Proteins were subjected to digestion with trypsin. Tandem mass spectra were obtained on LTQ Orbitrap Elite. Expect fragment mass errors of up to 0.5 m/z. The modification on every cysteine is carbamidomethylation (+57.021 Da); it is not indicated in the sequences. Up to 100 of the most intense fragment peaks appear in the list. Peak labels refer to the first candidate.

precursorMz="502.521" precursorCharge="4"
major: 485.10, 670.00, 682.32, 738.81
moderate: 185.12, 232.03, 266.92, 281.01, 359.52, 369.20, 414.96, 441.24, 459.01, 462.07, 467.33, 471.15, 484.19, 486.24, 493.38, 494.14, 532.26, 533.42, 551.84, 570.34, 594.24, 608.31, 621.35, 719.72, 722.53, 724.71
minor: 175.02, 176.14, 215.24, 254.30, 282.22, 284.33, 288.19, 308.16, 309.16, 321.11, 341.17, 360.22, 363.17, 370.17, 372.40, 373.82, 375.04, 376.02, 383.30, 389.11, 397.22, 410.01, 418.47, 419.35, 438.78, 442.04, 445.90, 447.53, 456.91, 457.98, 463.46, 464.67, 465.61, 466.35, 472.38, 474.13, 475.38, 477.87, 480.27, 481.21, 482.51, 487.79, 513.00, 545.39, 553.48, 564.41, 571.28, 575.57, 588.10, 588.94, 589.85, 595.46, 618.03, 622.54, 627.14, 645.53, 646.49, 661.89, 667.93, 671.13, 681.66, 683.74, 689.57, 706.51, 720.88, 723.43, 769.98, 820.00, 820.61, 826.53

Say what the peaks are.
175.02 is y(1) +R | 232.03 is y(2) +G | 369.20 is y(3) +H | 185.12 is y(3)++ | 532.26 is y(4) +Y | 670.00 is y(11)++ | 513.00 is y(13)+++ +VV | 594.24 is y(15)+++ +KD | 471.15 is b(5) | 570.34 is b(6) +V | 608.31 is b(12)++ | 682.32 is b(13)++ +F | 738.81 is b(14)++ +I | 370.17 is y(3) isotope | 533.42 is y(4) isotope

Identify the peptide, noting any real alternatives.
AGVKDVVFDRGAFIYHGR
Probability: 99%

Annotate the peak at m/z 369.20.
The ion at m/z 369.20 is y(3), corresponding to the last 3 residues (HGR), charge 1+.

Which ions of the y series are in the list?
y1, y2, y3, y4, y11, y13 and y15.